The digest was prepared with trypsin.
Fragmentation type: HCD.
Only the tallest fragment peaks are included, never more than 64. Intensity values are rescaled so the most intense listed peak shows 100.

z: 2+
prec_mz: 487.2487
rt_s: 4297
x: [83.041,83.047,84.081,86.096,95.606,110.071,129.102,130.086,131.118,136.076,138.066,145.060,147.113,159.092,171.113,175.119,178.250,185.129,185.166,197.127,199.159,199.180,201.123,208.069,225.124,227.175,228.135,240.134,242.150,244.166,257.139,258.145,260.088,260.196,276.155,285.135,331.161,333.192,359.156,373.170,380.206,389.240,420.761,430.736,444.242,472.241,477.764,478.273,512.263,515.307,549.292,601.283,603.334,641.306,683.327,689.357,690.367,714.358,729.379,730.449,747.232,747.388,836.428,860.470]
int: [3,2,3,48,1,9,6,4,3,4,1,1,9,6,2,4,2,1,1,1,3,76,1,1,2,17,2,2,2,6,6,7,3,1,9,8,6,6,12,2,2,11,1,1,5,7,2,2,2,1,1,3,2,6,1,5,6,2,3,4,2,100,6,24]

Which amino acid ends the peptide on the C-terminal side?
K (lysine).

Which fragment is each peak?
immonium K-NH3 at 84.081 | immonium L/I at 86.096 | immonium H at 110.071 | y1-H2O at 129.102 | y1-NH3 at 130.086 | y1 at 147.113 | immonium W at 159.092 | a2 at 257.139 | b2 at 285.135 | y2 at 333.192 | b3-H2O at 380.206 | b4 at 512.263 | b5 at 641.306 | y5 at 689.357 | y6 at 836.428

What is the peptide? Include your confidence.
HFLNEWK
Assignment confidence: 98%

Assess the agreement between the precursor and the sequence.
The expected m/z is 487.2482, making the error +1.1 ppm.

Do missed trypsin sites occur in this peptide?
Missed cleavages: none.